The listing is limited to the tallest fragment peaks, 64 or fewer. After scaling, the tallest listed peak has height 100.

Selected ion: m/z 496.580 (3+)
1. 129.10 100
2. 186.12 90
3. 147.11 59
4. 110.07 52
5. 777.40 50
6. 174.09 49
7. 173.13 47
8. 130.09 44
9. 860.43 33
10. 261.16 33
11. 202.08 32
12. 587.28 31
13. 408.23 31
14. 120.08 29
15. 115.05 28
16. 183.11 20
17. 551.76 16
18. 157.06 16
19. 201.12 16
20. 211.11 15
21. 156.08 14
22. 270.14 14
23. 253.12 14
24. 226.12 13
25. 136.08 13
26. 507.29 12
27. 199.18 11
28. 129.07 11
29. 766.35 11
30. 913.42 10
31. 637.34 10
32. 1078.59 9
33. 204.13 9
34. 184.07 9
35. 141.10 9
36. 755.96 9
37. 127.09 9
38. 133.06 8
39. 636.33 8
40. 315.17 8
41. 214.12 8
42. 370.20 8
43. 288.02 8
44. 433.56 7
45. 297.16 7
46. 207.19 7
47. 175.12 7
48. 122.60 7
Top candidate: NSLANQSHEVFNK 99%
Modified residues: none | Chemical formula: C63H98N20O22 | Matched intensity: 60% | Backbone bonds with an ion: 9 of 12 | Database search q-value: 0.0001 | Measured neutral mass: 1486.718 Da
Ions assigned: 110.07 is immonium H | 120.08 is immonium F | 129.10 is y1-H2O+ | 130.09 is y1-NH3+ | 147.11 is y1+ | 173.13 is int(SL-CO) | 174.09 is a2+ | 183.11 is int(SL-H2O) | 184.07 is b2-H2O+ | 201.12 is int(SL) | 202.08 is b2+ | 261.16 is y2+ | 297.16 is b3-H2O+ | 315.17 is b3+ | 408.23 is y3+ | 507.29 is y4+ | 551.76 is y9++ | 587.28 is y10++ | 636.33 is y5+ | 860.43 is y7+

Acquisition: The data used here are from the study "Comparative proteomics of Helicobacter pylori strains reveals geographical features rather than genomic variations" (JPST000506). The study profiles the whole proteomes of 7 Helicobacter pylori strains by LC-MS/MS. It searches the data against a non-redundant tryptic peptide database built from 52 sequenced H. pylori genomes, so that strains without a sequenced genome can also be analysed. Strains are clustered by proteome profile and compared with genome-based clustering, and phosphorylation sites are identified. Sample details: organism: Helicobacter pylori. Proteins were proteolysed with trypsin.